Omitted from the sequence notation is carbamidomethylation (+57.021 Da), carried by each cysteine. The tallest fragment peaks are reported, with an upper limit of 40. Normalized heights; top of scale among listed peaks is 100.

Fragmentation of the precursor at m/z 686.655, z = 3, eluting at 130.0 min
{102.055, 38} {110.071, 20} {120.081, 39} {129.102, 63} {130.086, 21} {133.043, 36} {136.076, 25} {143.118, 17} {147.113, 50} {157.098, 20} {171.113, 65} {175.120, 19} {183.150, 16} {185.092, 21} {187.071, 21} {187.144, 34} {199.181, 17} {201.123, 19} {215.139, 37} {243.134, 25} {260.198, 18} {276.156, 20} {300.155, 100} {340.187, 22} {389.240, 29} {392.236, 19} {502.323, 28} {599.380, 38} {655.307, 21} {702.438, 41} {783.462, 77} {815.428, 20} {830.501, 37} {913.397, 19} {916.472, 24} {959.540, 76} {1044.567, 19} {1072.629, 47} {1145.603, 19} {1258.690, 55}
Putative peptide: SPPEMLEESDCPSPLELK, probability 99%
Calculated monoisotopic mass: 2056.9333 Da
Bond coverage: 9 of 17
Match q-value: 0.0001
Source protein: Dual specificity calcium/calmodulin-dependent 3',5'-cyclic nucleotide phosphodiesterase 1B (PDE1B, Q01064)
Residues: 7-24
Species: Homo sapiens
Neutral mass: 2056.943 Da
Peak assignments: y1 at 147.113, y2 at 260.198, y3 at 389.240, y4 at 502.323, y5 at 599.380, y7 at 783.462, y7 2+ at 392.236, b2 at 185.092, b6 at 655.307, b8 at 913.397, y1-H2O at 129.102, y1-NH3 at 130.086, a2 at 157.098, int(PLE) at 340.187, imm. E at 102.055, imm. C(cam) at 133.043
Likely also present: IGELEQSLLLEK [z=2] - b2 at 171.113, y2 at 276.156, b3 at 300.155, y6 at 702.438, y7 at 830.501, y8 at 959.540, y9 at 1072.629, y11 at 1258.690

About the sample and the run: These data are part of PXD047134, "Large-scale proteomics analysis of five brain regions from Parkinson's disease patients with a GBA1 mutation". The biological source of the sample is Homo sapiens. Recorded for this sample: material: brain tissue; clinical group: idiopathic Parkinson's disease. The proteins underwent trypsin digestion. Fragmentation: HCD; instrument: Q Exactive HF.